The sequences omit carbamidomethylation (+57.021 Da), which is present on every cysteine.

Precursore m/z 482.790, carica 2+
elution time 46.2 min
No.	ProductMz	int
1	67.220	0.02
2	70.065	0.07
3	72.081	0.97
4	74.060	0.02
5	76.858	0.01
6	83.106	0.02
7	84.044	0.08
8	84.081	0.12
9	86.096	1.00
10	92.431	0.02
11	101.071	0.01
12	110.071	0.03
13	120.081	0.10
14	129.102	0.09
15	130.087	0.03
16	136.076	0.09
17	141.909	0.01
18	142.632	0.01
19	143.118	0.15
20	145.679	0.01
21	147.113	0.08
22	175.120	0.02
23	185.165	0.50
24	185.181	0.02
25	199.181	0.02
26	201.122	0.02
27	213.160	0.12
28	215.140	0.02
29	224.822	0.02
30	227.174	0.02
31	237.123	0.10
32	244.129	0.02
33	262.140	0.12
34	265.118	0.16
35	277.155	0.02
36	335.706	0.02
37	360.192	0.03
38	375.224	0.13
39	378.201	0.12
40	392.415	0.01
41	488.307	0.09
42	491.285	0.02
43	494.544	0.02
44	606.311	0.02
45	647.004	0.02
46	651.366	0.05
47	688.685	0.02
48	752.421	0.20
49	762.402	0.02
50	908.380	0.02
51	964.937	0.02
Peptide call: VLTYLLDK, probability 0.99
Chemical formula: C46H77N9O13; Matched intensity: 84%; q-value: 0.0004; Precursor neutral mass: 963.565 Da; Stretches of unproven order: V1-L2
Identified fragments: 86.10 imm L/I, 72.08 imm V, 185.17 a_2, 752.42 y_6, 265.12 internal-TY, 375.22 y_3, 84.08 imm K-17, 262.14 y_2, 213.16 b_2, 378.20 internal-LTY, 237.12 internal-TY-28, 136.08 imm Y, 488.31 y_4, 129.10 y_1-18, 147.11 y_1, 651.37 y_5, 130.09 y_1-17, 360.19 internal-LTY-18, 74.06 imm T, 199.18 internal-LL-28, 215.14 internal-LT, 244.13 y_2-18, 277.16 internal-YL, 491.29 internal-LTYL, 227.17 internal-LL

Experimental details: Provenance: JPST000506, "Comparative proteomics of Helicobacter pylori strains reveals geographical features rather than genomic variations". Experimental condition: organism: Helicobacter pylori. Protein cleavage by trypsin.